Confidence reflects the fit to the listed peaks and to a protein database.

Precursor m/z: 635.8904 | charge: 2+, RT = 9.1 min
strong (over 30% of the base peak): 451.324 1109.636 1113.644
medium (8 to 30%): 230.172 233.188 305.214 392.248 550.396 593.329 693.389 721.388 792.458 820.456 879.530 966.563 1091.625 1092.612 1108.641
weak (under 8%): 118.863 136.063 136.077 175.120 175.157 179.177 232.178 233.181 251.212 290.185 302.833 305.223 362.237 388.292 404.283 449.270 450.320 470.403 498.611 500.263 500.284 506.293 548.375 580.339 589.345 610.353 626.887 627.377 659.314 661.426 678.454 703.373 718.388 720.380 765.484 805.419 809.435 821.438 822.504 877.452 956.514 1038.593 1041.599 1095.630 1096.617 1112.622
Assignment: [TMTpro]-SGGSQVK[TMTpro] (0.99)
Mods: a TMTpro tag on the N-terminus and a TMTpro tag on K7 | Chemical formula: C42[13C]14H97N11[15N]4O17 | Monoisotopic mass: 1269.7538 Da | Error: +9.8 ppm | Matched intensity: 33% | Bond coverage: 6 of 6 | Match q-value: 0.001 | Neutral mass: 1269.766 Da
Explained peaks: 451.324 [y1], 721.388 [b5], 820.456 [b6], 879.530 [y6], 550.396 [y2], 392.248 [b1], 593.329 [b4], 792.458 [a6], 693.389 [a5], 506.293 [b3], 703.373 [b5-H2O], 822.504 [y5], 449.270 [b2], 678.454 [y3], 627.377 [parent-NH3 2+], 765.484 [y4], 661.426 [y3-NH3], 626.887 [parent-H2O 2+]

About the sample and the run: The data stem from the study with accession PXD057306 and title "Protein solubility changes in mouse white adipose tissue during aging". Species of origin: Mus musculus. The sample: run type: fraction series; material: white adipose tissue; fraction: basic pH reverse phase fraction 26. Enzyme: trypsin. Note that the data were acquired on Q Exactive HF with HCD fragmentation.